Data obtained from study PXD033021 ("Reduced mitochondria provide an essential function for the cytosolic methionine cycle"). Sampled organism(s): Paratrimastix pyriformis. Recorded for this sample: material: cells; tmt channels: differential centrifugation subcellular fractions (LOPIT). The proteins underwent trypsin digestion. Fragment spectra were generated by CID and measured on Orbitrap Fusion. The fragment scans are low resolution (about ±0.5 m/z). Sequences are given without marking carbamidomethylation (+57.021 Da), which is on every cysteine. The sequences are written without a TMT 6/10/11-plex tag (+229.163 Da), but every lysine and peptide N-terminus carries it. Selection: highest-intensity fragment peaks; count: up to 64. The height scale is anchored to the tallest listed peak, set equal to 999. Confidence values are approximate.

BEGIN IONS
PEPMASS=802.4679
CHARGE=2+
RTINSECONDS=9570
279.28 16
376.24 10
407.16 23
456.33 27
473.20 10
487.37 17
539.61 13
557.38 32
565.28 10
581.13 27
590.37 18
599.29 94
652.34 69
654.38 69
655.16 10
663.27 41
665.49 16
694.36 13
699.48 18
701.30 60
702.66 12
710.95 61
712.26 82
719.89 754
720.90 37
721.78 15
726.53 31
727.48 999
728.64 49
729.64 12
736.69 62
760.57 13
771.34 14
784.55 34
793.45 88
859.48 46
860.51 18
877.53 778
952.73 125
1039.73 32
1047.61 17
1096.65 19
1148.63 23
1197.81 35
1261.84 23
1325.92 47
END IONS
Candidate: LLTGIPQSGTQLF (prob. 0.99)
PTMs: only the fixed ones
Calculated mass: 1602.9184 Da
Precursor error: +1.8 ppm
Matched intensity: 60%
Bond coverage: 8 of 12
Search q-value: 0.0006
From protein: Cullin-associated NEDD8-dissociated protein 1 (PAPYR_1660, A0ABQ8UUC3)
Residues: 138-150
Protein's organism: Paratrimastix pyriformis
Residues the ladder does not order: G4-I5, P6-Q7, G9-T10, L12-F13
Ions assigned:
279.28,y2
407.16,y3
456.33,b2
557.38,b3
652.34,y6
727.48,b5
728.64,b5 M+1
793.45,precursor-H2O 2+
859.48,y8-H2O
877.53,y8
952.73,b7
1039.73,b8
1148.63,y11
1197.81,b10
1261.84,y12
1325.92,b11